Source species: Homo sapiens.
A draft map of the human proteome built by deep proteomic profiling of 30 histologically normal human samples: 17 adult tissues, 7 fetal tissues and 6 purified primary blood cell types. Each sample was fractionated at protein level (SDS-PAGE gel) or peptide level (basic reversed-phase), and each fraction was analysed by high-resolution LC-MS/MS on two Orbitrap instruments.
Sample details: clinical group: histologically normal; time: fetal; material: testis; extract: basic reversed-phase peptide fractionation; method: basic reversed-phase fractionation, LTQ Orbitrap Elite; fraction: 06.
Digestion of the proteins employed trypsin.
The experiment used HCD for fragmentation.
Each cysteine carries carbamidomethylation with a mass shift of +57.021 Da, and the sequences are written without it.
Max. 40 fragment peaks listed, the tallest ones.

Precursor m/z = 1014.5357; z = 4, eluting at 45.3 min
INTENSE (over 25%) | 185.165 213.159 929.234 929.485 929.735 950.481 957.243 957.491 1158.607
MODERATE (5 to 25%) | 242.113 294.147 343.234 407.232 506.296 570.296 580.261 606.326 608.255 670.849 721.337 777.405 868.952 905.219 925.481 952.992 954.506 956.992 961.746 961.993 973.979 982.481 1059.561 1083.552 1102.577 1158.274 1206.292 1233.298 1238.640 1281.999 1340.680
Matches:
1. LVEPGSPAEKAGLLAGDRLVEVNGENVEKETHQQVVSR	0.60
2. anything else	0.40
Neutral mass: 4054.114 Da
Annotation: 954.506 y(8), 1083.552 y(9), 606.326 y(10)²⁺, 1340.680 y(11), 670.849 y(11)²⁺, 777.405 y(13)²⁺, 1158.274 y(32)³⁺, 1206.292 y(34)³⁺, 1238.640 y(35)³⁺, 929.234 y(35)⁴⁺, 213.159 b(2), 185.165 a(2), 929.485 y(35)⁴⁺ iso1, 929.735 y(35)⁴⁺ iso2, 1158.607 y(32)³⁺ iso1